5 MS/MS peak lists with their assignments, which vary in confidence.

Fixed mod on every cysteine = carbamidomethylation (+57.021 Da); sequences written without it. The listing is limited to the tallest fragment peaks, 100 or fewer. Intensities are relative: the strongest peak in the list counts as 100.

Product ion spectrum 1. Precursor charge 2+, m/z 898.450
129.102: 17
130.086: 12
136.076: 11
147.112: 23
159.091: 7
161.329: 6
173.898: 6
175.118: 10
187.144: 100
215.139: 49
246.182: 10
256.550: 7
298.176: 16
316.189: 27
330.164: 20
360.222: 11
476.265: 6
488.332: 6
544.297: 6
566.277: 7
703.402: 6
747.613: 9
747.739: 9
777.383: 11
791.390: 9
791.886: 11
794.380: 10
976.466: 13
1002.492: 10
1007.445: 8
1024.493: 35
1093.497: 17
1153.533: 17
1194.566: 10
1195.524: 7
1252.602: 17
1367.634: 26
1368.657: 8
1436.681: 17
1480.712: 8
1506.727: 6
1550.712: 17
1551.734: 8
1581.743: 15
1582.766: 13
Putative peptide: TITLDVEPSDTIENVK, carrying a sodium ion in place of a proton (+21.982 Da) at an undetermined site
Est. probability: 90%
Interpreted peaks:
mz,ion
129.102,y1-18
130.086,y1-17
147.112,y1
187.144,a2
215.139,b2
246.182,y2
298.176,b3-18
316.189,b3
330.164,int(TLD)
360.222,y3
544.297,b5
703.402,y6
791.390,y14^2
791.886,y14^2+i
794.380,b7
1002.492,y9
1093.497,b10
1153.533,y10
1194.566,b11
1252.602,y11
1367.634,y12
1436.681,b13
1480.712,y13
1550.712,b14
1581.743,y14

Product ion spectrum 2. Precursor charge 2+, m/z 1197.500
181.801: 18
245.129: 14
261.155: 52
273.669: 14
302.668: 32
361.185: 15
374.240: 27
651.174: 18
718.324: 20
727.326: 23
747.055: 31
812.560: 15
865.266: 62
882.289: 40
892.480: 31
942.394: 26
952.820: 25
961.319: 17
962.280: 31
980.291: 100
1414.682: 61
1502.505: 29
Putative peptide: DVDDNGPNDPFYDGTFNVLNK plus a potassium ion in place of a proton (+37.956 Da), site not determined
Est. probability: 40%
Interpreted peaks:
mz,ion
245.129,int(PF)
261.155,y2
361.185,int(FNV)
374.240,y3
865.266,b8
892.480,y8
962.280,b9-18
980.291,b9
1414.682,y12
1502.505,b13

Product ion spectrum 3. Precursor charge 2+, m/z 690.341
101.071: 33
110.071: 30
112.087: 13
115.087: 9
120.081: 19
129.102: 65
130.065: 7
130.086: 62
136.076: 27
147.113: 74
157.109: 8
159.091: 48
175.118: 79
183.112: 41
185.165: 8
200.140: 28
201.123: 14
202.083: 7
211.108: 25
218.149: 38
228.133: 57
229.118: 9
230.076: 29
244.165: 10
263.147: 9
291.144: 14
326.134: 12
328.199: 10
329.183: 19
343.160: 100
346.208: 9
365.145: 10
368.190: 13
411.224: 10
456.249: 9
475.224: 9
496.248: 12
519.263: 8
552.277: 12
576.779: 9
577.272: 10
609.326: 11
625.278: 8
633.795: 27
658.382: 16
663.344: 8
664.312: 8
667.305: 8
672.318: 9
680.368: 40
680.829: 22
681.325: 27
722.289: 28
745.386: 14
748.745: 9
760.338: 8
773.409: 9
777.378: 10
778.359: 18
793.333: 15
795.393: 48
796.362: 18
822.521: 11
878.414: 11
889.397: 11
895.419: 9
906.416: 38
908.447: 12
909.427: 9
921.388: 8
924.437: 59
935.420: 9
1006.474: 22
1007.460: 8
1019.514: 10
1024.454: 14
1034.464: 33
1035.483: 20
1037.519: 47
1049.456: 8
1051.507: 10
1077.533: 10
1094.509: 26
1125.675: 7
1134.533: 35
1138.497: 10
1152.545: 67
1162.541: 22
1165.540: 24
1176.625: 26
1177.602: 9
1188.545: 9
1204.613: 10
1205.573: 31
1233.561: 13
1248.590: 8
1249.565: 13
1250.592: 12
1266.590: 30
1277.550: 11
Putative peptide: LNDLEDALQQAK with a sodium ion in place of a proton (+21.982 Da); the site is not settled
Est. probability: 90%
Interpreted peaks:
mz,ion
101.071,imm(Q)
129.102,y1-18
130.086,y1-17
147.113,y1
200.140,a2
201.123,y2-17
202.083,int(ND-28)
211.108,b2-17
218.149,y2
228.133,b2
229.118,int(DL)
230.076,int(ND)
326.134,b3-17
328.199,y3-18
329.183,y3-17
343.160,b3
346.208,y3
456.249,b4
519.263,y9^2
576.779,y10^2
625.278,y11-17^2
633.795,y11^2
658.382,y6
681.325,parent-18^2
722.289,b6
773.409,y7
793.333,b7
878.414,a8
889.397,b8-17
906.416,b8
924.437,y8
1006.474,a9
1019.514,y9-18
1034.464,b9
1037.519,y9
1134.533,y10-18
1152.545,y10
1162.541,b10
1205.573,a11
1233.561,b11
1248.590,y11-18
1249.565,y11-17
1266.590,y11

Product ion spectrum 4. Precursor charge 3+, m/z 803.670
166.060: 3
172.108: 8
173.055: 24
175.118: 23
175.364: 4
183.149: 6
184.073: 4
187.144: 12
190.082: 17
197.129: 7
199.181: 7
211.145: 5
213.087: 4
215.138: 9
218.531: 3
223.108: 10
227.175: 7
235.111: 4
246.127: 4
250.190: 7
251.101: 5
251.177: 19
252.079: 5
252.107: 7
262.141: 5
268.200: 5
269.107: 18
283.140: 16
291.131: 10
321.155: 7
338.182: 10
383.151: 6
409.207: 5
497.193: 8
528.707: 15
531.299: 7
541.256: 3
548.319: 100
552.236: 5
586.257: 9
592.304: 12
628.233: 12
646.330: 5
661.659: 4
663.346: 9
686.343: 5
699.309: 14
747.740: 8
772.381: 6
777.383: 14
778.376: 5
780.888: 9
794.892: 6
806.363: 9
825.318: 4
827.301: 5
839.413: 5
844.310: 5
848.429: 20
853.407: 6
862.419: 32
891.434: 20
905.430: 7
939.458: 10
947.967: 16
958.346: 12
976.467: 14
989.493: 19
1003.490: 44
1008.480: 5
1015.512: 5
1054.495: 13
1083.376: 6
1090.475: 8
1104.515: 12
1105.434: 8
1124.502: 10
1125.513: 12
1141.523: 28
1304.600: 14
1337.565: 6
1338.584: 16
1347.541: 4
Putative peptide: MHNNMN(deam)TNFYSYNNDPIYR
Est. probability: 65%
Competing matches: MHNNMNTN(deam)FYSYNNDPIYR - 35%
Interpreted peaks (first sequence):
mz,ion
175.118,y1
251.101,b2-18
269.107,b2
321.155,y2-17
338.182,y2
383.151,b3
497.193,b4
531.299,y4-17
548.319,y4
628.233,b5
646.330,y5-17
663.346,y5
777.383,y6
844.310,b7
891.434,y7
958.346,b8
1054.495,y8
1105.434,b9
1124.502,y9-17
1125.513,y9-17+i
1141.523,y9
1304.600,y10

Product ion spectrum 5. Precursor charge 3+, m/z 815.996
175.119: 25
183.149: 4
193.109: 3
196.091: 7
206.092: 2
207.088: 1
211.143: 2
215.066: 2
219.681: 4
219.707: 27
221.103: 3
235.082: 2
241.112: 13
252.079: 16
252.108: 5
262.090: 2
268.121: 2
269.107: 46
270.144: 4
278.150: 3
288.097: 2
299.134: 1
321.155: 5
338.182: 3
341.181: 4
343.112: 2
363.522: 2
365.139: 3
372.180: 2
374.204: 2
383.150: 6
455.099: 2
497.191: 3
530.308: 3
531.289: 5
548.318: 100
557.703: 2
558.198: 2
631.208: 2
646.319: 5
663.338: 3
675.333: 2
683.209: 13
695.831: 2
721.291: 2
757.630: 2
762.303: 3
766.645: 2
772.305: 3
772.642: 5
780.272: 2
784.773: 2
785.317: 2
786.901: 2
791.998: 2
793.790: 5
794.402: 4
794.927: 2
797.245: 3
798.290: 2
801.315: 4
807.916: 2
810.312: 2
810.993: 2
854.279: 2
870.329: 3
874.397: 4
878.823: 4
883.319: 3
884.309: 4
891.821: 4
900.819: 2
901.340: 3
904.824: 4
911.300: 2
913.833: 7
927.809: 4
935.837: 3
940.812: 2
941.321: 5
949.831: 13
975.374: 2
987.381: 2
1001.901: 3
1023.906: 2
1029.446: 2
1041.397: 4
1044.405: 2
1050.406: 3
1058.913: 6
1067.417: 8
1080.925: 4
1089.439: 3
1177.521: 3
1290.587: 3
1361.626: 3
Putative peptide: MHNNMNTNFYSYNNDPIYR, carrying a calcium ion in place of two protons (+37.947 Da) at an undetermined site
Est. probability: 40%
Interpreted peaks:
mz,ion
175.119,y1
183.149,int(PI-28)
211.143,int(PI)
241.112,a2
252.108,int(HN)
269.107,b2
321.155,y2-17
338.182,y2
365.139,b3-18
383.150,b3
497.191,b4
530.308,y4-18
531.289,y4-17
548.318,y4
810.312,parent-17^3
941.321,b15-17^2
949.831,b15^2
1023.906,y16-17^2
1080.925,y17-17^2
1089.439,y17^2

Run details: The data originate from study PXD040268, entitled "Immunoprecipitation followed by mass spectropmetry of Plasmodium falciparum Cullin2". The sample comes from Plasmodium falciparum 3D7. Saponin-isolated parasites lysed in NP-40 buffer, anti-HA immunoprecipitation with protein A/G beads, SDS elution, in-gel stacking, trypsin digestion; LC-MS/MS on Q Exactive HF with HCD fragmentation. The sample: material: asexual blood-stage parasites (saponin-isolated); genotype: PfCullin-2-cDDHA knock-in (HA-tagged); treatment: bait PfCullin-2-HA; extract: anti-HA immunoprecipitate. The peptides result from digestion with trypsin. MS2 spectra: HCD, acquired on Q Exactive HF.